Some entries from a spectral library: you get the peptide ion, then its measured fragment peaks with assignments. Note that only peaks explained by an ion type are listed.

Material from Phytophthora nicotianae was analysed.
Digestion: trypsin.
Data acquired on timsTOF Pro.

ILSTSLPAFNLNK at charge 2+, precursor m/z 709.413
227.178 26 b2
296.199 28 b3-H2O
374.242 17 y3
389.205 23 int. LSTS
397.251 21 b4-H2O
488.285 37 y4
502.293 68 b5
597.365 81 b6-H2O
615.373 37 b6
635.358 41 y5
706.385 51 y6
786.416 101 y7-NH3
803.442 999 y7
916.520 138 y8
1003.554 97 y9
1086.597 18 y10-H2O
1104.613 120 y10
1173.627 138 y11-H2O
1191.644 383 y11
1286.700 36 y12-H2O
1304.747 32 y12
ID confidence: 99%